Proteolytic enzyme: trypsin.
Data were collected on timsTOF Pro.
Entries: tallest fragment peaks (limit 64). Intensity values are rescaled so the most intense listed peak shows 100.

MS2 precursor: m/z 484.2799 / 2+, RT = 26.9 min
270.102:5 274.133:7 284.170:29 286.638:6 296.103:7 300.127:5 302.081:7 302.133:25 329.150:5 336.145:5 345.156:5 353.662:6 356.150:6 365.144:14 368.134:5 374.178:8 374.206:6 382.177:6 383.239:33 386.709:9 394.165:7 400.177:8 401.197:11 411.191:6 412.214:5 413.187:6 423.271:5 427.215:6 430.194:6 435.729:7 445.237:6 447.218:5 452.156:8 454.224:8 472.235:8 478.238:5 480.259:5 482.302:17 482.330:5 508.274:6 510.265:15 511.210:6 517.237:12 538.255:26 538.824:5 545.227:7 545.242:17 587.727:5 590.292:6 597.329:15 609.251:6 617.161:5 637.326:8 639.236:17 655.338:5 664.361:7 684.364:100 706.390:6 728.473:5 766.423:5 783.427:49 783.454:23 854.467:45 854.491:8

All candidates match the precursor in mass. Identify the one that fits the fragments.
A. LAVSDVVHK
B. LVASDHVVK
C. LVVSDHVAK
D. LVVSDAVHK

A

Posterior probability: 99%
Interpreted peaks:
y6 684.364
y7 783.427
y8 854.467
y3 383.239
y2 284.170
int(VSD) 302.133
y4 482.302
y5 597.329